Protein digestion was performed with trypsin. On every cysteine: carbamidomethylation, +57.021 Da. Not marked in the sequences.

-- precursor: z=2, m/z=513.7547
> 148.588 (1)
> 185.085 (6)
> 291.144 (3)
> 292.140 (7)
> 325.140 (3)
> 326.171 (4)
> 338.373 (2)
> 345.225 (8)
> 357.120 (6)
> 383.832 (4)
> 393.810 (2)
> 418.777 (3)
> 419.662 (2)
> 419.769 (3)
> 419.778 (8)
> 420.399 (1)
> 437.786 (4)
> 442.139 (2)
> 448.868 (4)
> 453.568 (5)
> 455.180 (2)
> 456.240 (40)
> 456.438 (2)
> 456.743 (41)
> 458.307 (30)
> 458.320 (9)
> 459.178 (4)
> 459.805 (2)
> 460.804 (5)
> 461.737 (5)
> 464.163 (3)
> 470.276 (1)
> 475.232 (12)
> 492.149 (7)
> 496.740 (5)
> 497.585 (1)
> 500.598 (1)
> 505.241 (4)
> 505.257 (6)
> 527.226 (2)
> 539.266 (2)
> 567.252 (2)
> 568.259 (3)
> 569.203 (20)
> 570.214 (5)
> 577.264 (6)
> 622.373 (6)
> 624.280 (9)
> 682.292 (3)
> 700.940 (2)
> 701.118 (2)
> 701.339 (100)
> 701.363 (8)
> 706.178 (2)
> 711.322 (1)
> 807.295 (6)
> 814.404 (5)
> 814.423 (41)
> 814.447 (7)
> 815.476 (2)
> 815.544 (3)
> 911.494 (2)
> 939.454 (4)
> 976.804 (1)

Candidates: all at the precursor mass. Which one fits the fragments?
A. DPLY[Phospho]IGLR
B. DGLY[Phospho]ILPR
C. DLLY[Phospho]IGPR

It's A: DPLY[Phospho]IGLR. Matched b and y ions stand at 8 for A, 1 for B and 1 for C.

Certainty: 0.99
Assigned peaks: 701.339: y5 | 456.743: y7++ isotope | 814.423: y6 | 456.240: y7++ | 458.307: y4 | 569.203: b4 | 624.280: internal-PLY[Phospho]IG | 345.225: y3 | 357.120: internal-LY[Phospho] | 326.171: b3 | 505.241: precursor-NH3++ | 682.292: b5 | 527.226: internal-LY[Phospho]IG